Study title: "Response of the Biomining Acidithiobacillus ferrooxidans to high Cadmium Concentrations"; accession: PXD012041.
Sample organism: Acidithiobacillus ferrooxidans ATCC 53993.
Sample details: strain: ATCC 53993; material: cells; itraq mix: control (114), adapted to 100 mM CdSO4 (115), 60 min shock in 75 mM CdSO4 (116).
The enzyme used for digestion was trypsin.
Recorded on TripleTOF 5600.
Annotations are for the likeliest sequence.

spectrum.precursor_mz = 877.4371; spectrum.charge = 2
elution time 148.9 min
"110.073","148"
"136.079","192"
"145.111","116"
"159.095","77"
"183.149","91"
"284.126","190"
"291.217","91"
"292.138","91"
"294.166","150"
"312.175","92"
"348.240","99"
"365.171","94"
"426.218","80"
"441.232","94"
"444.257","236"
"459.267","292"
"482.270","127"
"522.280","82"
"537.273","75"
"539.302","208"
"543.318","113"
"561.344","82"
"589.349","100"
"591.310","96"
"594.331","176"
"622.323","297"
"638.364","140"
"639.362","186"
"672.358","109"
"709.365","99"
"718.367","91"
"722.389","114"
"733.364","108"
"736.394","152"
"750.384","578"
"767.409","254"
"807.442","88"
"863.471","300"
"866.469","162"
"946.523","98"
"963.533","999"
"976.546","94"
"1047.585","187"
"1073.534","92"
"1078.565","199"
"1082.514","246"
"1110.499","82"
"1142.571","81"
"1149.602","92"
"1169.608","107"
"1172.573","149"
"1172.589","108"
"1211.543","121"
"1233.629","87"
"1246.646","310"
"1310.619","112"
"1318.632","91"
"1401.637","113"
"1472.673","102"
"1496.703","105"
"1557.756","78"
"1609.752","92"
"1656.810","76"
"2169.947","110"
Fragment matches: 537.273 [y5], 1082.514 [y10], 1211.543 [y11], 1310.619 [y12], 1496.703 [y14], 444.257 [b3], 543.318 [b4], 672.358 [b5]
Best candidate: [iTRAQ4plex]-LADVEPC[Methylthio]VSIFGSAR (90%)
Modifications: an iTRAQ 4-plex tag on the N-terminus and methylthio (MMTS) blocking on C7; Molecular formula: C73[13C]3H124N19[15N]O23S2; Calculated mass: 1752.8661 Da; Mass error: -3.7 ppm; Explained intensity: 11%; Bonds covered: 5 of 14; Measured neutral mass: 1752.860 Da